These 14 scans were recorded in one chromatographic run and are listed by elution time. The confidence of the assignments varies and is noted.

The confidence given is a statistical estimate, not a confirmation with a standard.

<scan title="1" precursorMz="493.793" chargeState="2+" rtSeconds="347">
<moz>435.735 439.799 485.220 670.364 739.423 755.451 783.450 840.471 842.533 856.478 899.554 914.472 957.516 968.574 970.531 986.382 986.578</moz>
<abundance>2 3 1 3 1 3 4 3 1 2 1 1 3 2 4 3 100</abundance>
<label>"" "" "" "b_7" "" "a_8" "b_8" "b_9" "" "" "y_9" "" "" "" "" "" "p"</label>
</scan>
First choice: SIRQAGGIGK
Confidence: probable

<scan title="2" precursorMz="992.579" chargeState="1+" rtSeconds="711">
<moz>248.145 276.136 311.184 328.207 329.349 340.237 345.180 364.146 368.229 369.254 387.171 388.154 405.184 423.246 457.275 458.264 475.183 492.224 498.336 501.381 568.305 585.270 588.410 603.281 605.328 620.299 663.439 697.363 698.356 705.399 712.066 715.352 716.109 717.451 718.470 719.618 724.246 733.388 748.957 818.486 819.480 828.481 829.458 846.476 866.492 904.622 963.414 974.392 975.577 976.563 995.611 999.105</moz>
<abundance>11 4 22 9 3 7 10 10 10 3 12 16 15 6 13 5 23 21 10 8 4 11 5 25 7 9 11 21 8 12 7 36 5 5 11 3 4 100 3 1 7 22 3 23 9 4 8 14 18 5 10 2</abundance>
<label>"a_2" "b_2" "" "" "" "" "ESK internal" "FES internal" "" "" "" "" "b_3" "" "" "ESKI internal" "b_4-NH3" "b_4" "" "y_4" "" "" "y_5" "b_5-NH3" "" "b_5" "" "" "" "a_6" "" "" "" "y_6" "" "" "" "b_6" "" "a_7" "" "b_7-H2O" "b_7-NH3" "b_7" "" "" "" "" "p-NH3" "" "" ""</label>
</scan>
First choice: QFESKIIK
Confidence: probable

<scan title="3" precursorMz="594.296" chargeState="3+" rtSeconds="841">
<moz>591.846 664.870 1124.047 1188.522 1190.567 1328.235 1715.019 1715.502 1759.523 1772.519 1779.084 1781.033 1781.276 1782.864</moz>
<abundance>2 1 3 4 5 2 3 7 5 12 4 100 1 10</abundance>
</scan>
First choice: none found

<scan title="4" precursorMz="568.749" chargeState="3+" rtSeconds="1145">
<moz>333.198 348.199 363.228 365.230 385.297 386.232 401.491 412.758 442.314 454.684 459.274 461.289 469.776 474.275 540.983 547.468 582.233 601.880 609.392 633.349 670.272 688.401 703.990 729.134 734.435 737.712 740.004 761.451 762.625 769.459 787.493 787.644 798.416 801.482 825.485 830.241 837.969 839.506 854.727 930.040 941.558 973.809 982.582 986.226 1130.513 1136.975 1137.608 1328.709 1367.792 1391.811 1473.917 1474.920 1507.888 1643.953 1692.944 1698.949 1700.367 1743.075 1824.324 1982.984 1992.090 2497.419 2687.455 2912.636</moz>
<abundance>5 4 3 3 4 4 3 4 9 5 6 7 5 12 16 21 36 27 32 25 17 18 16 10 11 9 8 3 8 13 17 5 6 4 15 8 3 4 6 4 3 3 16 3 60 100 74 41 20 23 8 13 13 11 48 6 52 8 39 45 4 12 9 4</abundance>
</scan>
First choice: unassigned

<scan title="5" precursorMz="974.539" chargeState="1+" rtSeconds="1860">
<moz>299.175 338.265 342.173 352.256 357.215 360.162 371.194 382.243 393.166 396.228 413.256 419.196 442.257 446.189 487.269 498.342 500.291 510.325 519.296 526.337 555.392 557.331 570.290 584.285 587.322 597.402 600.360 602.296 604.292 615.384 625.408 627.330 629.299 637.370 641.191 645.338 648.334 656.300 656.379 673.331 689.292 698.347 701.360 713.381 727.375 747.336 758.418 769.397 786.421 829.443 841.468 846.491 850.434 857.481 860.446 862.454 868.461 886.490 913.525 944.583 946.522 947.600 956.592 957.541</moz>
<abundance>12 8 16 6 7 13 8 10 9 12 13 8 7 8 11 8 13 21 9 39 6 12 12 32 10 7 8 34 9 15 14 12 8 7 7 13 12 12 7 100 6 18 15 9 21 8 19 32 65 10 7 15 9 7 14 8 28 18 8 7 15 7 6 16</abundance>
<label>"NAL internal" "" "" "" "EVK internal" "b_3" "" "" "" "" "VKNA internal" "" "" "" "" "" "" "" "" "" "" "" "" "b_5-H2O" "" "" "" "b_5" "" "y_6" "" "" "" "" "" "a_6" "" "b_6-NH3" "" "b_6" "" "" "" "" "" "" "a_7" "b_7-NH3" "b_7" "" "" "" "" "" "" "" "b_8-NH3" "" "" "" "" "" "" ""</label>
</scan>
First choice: MEVKNALVA
Confidence: probable

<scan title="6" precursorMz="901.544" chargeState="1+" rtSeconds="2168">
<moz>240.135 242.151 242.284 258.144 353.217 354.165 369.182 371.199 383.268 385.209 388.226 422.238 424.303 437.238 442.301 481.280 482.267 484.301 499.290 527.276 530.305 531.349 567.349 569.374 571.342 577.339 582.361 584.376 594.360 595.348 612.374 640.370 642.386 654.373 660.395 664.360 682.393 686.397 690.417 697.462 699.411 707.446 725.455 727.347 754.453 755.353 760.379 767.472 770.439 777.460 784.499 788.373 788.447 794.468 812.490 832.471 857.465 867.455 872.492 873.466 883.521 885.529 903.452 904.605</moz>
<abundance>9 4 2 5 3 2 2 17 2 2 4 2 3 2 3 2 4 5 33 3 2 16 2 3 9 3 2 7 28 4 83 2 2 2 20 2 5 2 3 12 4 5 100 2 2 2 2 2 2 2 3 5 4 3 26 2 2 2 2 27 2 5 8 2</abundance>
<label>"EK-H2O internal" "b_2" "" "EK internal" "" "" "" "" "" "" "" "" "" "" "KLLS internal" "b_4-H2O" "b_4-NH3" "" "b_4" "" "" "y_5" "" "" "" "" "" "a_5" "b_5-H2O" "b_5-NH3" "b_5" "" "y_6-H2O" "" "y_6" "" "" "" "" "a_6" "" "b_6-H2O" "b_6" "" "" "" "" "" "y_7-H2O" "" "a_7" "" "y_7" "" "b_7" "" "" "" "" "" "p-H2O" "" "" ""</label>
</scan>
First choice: IQEKLLSA
Confidence: secure

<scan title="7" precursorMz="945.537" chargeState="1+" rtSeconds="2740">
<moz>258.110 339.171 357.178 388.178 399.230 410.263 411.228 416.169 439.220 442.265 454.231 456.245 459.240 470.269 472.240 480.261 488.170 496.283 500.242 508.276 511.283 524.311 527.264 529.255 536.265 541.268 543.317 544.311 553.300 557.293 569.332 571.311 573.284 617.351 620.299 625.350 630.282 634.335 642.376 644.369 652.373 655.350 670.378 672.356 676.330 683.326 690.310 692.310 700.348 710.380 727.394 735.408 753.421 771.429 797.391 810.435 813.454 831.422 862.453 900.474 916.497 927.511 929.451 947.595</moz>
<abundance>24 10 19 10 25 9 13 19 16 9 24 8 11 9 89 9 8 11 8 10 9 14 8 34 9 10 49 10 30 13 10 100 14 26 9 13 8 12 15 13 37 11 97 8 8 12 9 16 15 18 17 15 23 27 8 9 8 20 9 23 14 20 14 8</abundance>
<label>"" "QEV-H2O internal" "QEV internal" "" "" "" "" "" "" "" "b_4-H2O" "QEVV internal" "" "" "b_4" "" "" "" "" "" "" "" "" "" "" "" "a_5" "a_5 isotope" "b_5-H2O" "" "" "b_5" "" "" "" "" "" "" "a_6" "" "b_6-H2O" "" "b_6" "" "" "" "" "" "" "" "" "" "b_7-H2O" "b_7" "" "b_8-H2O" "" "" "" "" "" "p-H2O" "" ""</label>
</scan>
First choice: TLQEVVTGV
Confidence: probable

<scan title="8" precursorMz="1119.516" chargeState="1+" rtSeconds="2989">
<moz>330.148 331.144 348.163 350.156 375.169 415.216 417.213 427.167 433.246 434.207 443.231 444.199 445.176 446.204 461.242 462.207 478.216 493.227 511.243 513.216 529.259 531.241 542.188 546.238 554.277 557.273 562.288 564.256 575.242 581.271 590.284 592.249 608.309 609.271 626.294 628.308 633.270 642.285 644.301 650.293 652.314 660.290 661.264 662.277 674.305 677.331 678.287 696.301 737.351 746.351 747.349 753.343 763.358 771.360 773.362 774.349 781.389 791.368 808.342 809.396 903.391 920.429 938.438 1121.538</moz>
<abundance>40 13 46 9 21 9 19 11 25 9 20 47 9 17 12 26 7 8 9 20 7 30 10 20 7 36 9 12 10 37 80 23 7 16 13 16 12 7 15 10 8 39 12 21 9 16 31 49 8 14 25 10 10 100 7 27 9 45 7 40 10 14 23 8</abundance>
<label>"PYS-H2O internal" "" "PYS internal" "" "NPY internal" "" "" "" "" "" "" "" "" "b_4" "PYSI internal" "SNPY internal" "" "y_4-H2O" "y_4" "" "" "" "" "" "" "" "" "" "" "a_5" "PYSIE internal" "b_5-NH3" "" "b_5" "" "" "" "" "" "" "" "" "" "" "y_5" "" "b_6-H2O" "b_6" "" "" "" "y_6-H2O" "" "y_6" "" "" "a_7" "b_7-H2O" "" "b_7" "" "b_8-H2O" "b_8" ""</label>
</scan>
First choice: FSNPYSIEY
Confidence: probable

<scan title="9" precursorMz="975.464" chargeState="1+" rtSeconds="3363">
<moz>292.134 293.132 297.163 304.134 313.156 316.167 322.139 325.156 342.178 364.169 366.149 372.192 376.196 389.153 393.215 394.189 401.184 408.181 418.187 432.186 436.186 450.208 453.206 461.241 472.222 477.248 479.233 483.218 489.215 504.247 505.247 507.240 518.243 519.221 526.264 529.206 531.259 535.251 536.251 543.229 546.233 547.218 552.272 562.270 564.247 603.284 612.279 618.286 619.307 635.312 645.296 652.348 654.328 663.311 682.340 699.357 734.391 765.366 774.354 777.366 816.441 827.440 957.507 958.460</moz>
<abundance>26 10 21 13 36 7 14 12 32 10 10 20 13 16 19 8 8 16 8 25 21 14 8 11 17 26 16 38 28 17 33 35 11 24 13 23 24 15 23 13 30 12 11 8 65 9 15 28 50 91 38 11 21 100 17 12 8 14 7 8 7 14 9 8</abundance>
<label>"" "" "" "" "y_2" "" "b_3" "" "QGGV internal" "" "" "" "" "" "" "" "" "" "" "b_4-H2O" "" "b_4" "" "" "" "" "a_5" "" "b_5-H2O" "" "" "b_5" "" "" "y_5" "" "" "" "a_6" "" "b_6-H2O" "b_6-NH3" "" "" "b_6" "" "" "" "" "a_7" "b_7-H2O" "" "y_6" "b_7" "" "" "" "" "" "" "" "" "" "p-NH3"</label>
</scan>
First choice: SAYQGGVFF
Confidence: probable

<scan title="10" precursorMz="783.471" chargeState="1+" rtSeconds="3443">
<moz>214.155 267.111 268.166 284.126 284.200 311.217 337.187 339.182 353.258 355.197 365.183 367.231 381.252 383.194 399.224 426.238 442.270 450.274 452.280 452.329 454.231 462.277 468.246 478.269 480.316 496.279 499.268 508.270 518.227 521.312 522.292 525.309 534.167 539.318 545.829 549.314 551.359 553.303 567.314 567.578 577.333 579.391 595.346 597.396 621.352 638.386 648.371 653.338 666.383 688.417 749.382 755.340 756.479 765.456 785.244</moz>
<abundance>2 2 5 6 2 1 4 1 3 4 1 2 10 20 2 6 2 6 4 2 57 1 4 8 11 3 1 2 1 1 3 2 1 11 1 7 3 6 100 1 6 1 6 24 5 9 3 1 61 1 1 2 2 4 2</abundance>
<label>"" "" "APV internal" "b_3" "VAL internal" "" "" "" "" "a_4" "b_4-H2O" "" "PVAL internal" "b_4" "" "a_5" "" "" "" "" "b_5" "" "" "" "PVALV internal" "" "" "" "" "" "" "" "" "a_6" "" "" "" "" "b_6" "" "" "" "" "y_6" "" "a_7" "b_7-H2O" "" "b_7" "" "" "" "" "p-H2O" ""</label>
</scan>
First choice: DAPVALVV
Confidence: probable

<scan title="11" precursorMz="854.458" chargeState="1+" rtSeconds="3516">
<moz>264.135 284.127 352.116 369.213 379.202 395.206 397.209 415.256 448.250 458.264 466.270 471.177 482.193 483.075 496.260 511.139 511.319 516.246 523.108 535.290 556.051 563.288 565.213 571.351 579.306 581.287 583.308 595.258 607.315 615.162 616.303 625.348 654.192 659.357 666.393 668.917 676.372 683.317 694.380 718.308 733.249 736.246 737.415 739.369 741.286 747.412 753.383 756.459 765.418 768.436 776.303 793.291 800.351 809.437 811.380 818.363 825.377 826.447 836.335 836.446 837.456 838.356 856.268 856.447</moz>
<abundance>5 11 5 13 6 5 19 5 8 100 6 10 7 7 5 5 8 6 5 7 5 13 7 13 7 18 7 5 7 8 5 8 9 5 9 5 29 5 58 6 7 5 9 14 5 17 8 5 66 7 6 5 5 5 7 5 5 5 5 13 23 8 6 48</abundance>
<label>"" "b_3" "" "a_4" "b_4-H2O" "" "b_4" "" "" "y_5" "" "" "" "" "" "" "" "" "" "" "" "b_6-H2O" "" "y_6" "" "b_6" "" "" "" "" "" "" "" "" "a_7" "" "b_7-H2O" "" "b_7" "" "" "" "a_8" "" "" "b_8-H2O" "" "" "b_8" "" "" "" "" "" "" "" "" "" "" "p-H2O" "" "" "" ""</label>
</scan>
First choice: PADLPSLAA
Confidence: probable

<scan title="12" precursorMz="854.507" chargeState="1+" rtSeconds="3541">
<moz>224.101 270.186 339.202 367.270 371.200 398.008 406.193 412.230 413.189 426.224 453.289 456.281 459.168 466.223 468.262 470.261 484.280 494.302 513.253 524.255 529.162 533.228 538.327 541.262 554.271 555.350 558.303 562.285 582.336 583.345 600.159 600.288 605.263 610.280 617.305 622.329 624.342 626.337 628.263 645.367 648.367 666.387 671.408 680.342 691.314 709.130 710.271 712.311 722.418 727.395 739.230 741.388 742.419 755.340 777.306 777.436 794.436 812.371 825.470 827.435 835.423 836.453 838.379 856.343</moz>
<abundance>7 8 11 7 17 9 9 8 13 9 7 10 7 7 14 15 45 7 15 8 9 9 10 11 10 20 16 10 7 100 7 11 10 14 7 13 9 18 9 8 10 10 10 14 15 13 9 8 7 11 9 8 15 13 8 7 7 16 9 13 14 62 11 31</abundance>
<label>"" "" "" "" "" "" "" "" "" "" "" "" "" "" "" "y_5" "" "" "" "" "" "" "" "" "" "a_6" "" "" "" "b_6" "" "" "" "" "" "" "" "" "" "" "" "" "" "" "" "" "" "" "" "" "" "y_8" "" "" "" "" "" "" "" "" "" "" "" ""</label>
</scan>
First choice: IASLPTPGV
Confidence: favoured
Could also be: IADGLPVAV, outside chance

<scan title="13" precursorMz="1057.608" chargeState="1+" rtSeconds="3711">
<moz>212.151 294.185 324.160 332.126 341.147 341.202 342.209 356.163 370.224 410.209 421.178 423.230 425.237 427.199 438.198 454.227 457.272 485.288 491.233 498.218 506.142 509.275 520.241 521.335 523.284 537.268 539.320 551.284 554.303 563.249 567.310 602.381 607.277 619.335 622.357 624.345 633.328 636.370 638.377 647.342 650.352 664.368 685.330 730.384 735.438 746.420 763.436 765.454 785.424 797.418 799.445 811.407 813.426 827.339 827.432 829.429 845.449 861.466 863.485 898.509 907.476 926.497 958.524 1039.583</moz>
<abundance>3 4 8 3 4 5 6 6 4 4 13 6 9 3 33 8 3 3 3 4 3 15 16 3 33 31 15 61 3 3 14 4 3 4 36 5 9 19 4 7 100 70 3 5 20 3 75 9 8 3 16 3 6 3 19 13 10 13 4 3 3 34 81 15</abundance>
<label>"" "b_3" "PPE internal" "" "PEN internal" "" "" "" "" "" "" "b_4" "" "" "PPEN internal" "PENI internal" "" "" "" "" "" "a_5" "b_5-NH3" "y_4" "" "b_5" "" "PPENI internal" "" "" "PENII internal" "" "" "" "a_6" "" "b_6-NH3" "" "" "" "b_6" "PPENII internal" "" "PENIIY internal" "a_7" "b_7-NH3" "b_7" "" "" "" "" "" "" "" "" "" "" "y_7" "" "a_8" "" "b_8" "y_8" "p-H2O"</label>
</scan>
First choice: VPPENIIYI
Confidence: secure

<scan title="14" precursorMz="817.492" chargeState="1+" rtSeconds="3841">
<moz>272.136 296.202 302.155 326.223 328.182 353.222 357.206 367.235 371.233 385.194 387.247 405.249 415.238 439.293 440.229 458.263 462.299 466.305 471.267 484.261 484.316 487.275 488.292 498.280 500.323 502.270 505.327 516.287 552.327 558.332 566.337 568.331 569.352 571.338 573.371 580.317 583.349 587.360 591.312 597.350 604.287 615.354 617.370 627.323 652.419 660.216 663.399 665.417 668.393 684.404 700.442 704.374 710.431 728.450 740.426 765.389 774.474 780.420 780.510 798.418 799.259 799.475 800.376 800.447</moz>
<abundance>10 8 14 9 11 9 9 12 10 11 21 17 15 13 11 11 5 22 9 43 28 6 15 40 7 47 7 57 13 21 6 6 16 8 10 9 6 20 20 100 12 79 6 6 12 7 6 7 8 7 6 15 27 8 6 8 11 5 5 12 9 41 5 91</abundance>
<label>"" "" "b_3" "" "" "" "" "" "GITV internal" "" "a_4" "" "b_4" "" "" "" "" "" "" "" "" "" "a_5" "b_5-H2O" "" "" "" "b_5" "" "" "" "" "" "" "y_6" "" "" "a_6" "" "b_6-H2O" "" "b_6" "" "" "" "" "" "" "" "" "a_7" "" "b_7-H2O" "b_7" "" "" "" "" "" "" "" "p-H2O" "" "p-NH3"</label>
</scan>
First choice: MLGITVLA
Confidence: probable

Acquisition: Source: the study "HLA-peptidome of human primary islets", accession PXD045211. The sample analysed here came from Homo sapiens. Recorded for this sample: material: pancreatic islets; clinical group: non-diabetic donor; treatment: none (untreated); extract: HLA class I-bound peptides (W6/32 immunoprecipitation). The workflow contained no protease digestion step. MS used: timsTOF SCP.